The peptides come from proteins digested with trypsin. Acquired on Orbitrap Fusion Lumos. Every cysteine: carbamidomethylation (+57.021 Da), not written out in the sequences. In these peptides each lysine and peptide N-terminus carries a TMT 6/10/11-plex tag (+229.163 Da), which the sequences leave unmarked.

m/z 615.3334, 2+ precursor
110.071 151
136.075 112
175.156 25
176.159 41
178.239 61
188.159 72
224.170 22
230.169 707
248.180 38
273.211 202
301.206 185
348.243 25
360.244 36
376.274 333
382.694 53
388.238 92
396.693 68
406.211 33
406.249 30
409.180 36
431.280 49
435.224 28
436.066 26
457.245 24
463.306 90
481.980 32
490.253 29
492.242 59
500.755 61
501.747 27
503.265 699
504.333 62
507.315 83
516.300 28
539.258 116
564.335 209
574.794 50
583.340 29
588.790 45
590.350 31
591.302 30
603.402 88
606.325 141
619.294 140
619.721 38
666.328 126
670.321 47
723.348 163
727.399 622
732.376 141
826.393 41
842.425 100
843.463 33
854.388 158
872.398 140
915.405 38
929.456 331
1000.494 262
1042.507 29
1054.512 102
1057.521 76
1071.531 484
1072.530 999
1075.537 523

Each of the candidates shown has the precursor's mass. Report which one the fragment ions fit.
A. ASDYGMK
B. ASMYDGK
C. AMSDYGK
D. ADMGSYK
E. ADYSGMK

A = ASDYGMK. Ion matches (b and y): 12 for A, 6 for B, 4 for C, 4 for D and 8 for E.

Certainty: 99%
Peak identities: y1+ 376.274; y2+ 507.315; y3+ 564.335; y4+ 727.399; y5+ 842.425; y6+ 929.456; b1+ 301.206; b2+ 388.238; b3+ 503.265; b4+ 666.328; b5+ 723.348; b6+ 854.388; a1+ 273.211; a2+ 360.244; a6+ 826.393; prec-H2O++ 606.325; imm Y 136.075; whole tag 230.169